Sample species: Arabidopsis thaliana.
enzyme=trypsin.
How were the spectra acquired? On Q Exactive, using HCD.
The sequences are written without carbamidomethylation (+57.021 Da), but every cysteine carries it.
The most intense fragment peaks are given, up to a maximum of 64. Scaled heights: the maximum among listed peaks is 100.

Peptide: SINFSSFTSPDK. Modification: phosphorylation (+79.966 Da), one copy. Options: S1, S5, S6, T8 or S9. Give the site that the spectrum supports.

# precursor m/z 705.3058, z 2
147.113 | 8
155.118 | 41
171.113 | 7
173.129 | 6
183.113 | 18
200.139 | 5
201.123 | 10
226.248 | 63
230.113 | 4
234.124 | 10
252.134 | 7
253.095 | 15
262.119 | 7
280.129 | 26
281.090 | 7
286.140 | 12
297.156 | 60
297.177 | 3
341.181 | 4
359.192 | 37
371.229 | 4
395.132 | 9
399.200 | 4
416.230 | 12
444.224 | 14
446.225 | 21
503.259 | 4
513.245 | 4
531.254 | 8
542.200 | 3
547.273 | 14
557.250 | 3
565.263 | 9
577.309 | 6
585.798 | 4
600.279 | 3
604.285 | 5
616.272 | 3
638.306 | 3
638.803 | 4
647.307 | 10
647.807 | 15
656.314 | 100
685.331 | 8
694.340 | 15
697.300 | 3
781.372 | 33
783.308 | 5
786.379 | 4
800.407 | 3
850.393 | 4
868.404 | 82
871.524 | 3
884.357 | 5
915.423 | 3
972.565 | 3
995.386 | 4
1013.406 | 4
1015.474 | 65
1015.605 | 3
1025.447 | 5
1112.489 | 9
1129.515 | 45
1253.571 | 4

The modification sits at S1, so the peptide is S[Phospho]INFSSFTSPDK. The observation of y8 at 868.404, y9 at 1015.474 and y10 at 1129.515 is consistent with S1 and inconsistent with S5. Placement on S1 fits y8 at 868.404, y9 at 1015.474 and y10 at 1129.515; placement on S6 does not. S1, not T8, is consistent with y8 at 868.404, y9 at 1015.474 and y10 at 1129.515.

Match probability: 99%
What each peak is: y1 (147.113) | y3 (359.192) | y4 (446.225) | y5 (547.273) | y6 (694.340) | y7 (781.372) | y8 (868.404) | y9 (1015.474) | y10 (1129.515) | y10^2 (565.263) | b2 (281.090) | b3 (395.132) | b4 (542.200) | y3-18 (341.181) | y8-18 (850.393) | y10-17 (1112.489) | b2-98 (183.113) | b3-98 (297.156) | b4-98 (444.224) | b5-98 (531.254) | a2 (253.095) | precursor-98^2 (656.314) | internal-NF-28 (234.124) | internal-NF (262.119) | internal-TSP (286.140)